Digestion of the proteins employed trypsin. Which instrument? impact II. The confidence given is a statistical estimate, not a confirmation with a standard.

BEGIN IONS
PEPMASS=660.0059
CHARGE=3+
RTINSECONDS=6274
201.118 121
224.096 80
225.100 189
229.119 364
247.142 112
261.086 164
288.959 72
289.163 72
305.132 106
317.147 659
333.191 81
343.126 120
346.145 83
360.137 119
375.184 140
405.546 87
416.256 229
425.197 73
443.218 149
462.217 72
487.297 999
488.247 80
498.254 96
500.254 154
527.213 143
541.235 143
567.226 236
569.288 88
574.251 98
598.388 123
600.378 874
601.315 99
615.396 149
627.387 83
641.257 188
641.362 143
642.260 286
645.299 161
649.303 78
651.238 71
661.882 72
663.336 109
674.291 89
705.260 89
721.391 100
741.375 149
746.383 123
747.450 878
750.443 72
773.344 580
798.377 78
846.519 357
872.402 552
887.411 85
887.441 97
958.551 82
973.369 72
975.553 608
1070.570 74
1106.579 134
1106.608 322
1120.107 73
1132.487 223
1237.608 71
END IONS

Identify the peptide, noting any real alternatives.
  VEVDMAQVMEVFLAQLR - 99%

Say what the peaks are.
mz,ion
229.119,b2
247.142,int VF
346.145,int VDM
416.256,y3
425.197,b4-H2O
443.218,b4
487.297,y4
574.251,b5
600.378,y5
645.299,b6
747.450,y6
773.344,b7
846.519,y7
872.402,b8
958.551,y8-NH3
975.553,y8
1106.608,y9
1132.487,b10